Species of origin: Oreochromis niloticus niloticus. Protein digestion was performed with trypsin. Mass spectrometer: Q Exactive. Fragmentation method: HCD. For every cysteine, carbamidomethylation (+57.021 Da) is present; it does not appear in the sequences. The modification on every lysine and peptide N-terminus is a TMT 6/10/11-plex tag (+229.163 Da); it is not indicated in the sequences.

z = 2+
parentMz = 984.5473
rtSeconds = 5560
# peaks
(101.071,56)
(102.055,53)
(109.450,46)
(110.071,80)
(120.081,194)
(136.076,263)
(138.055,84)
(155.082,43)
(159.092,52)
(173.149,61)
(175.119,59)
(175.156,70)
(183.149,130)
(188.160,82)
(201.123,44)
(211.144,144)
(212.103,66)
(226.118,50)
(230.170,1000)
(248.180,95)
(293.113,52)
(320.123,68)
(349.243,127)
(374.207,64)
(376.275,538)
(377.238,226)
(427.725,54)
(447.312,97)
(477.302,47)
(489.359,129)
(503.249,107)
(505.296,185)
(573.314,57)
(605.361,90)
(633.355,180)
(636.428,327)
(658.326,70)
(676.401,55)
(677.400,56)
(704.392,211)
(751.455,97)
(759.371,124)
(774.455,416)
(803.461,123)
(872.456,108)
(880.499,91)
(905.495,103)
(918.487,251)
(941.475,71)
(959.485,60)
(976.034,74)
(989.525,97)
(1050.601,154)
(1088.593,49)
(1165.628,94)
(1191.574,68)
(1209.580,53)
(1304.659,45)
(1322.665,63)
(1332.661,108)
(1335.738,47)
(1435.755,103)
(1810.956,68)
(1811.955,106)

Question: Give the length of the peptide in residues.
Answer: Residues: 13.

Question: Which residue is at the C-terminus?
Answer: The residue is lysine (K).

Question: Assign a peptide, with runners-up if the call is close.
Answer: FQQAVDAVEDFLK
Certainty: 0.99

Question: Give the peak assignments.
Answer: y1 +K (376.275), y2 +L (489.359), y3 +F (636.428), y4 +D (751.455), y5 +E (880.499), y7 +AV (1050.601), y8 +D (1165.628), y10 +AV (1335.738), b1 +F (377.238), b2 +Q (505.296), b3 +Q (633.355), b4 +A (704.392), b5 +V (803.461), b6 +D (918.487), b7 +A (989.525), b8 +V (1088.593), b10 +ED (1332.661), a1 (349.243), a2 (477.302), a3 (605.361), a4 (676.401), a10 (1304.659), prec-NH3++ (976.034), imm Q (101.071), imm E (102.055), imm F (120.081), whole tag (230.170)